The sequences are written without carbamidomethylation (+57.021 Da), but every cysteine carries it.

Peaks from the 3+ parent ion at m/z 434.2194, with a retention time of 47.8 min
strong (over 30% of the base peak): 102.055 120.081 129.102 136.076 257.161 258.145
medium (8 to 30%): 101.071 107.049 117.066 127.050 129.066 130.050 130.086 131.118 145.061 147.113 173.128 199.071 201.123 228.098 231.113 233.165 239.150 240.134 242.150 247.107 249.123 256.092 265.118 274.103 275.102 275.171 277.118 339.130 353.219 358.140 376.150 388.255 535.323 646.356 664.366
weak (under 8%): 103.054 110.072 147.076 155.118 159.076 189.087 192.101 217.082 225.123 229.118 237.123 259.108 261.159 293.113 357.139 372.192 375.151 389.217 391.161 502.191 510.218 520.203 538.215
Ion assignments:
y1+: 147.113
y2+: 275.171
y3+: 388.255
y4+: 535.323
y5+: 664.366
b2+: 145.061
b3+: 274.103
b5+: 538.215
y1-H2O+: 129.102
y1-NH3+: 130.086
y2-H2O+: 257.161
y2-NH3+: 258.145
y5-H2O+: 646.356
b2-H2O+: 127.050
b3-H2O+: 256.092
b5-H2O+: 520.203
a2+: 117.066
a5+: 510.218
int(TV-CO): 173.128
int(SE-CO): 189.087
int(SE-H2O): 199.071
int(TV): 201.123
int(SE): 217.082
int(VE): 229.118
int(FL-CO): 233.165
int(YT-CO): 237.123
int(LQ): 242.150
int(YT-H2O): 247.107
int(EF-CO): 249.123
int(EF-H2O): 259.108
int(FL): 261.159
int(YT): 265.118
int(EY-H2O): 275.102
int(EF): 277.118
int(EY): 293.113
int(FLQ): 389.217
immonium Q: 101.071
immonium E: 102.055
immonium F: 120.081
immonium Y: 136.076
Leading candidate: GSEYTVEFLQK
Confidence: 98%
Other possibilities: none
Elemental formula: C59H89N13O20; Theoretical neutral mass: 1299.6347 Da; Bond coverage: 8 of 10; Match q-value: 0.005; Species: Synechococcus elongatus

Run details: Sample from Synechococcus elongatus PCC 7942 = FACHB-805. Experimental condition: strain: PCC 7942; material: isolated thylakoid membranes; genotype: wild type; medium: BG11; treatment: growth light (40 µmol photons m-2 s-1); time: 14 days. Peptides were produced with trypsin as the protease. The instrument used was Q Exactive.